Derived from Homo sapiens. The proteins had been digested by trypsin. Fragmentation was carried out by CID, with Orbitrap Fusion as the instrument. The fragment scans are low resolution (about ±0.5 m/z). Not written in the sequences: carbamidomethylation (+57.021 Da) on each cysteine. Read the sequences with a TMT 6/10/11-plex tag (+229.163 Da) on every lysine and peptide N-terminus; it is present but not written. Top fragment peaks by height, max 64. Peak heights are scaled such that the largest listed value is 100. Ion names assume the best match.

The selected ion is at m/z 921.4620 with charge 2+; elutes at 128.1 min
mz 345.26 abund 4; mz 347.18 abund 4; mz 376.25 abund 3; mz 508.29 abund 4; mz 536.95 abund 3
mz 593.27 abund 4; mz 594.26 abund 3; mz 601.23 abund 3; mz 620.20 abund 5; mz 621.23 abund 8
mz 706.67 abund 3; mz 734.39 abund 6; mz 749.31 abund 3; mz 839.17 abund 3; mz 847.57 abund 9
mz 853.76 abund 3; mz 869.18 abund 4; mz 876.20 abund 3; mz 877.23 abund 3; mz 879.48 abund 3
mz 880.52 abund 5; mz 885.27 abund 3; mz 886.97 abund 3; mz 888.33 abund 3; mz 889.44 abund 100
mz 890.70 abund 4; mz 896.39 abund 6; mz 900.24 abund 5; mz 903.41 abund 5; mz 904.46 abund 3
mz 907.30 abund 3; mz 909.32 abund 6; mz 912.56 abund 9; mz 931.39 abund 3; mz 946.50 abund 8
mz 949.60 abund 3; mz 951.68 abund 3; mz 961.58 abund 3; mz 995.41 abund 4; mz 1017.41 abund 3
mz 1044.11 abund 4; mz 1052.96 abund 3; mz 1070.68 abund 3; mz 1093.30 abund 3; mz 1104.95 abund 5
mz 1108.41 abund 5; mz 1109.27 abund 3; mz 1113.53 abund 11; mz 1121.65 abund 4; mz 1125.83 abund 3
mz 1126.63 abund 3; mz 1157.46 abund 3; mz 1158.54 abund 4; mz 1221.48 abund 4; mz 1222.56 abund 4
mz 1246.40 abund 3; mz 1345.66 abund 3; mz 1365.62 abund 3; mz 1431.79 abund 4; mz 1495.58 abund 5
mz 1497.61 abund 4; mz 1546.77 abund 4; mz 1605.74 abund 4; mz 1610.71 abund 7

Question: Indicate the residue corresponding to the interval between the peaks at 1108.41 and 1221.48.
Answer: A gap of 113.07 fits leucine or isoleucine (L/I), residue mass 113.08.

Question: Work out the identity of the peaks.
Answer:
| m/z | ion |
|---|---|
| 347.18 | y3 +DGR |
| 620.20 | y6 +GTD |
| 896.39 | y8 +M[Oxidation]E |
| 995.41 | y9 +V |
| 1108.41 | y10 +L |
| 1221.48 | y11 +L |
| 1497.61 | y13 +YL |
| 345.26 | b1 +D |
| 508.29 | b2 +Y |
| 621.23 | b3 +L |
| 734.39 | b4 +L |
| 847.57 | b5 +L |
| 946.50 | b6 +V |
| 1222.56 | b8 +M[Oxidation]E |
| 1495.58 | b11 +GTD |
| 1610.71 | b12 +D |
| 593.27 | a3 |
| 912.56 | precursor-H2O(2+) |
| 1109.27 | y10 isotope |

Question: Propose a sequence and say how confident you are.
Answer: DYLLLVM[Oxidation]EGTDDGR
Confidence in the match: near certain, 99%

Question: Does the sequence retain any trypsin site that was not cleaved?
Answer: There are none.

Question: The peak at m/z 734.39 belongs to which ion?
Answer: m/z 734.39 is b4: the first 4 residues (DYLL), charge 1+.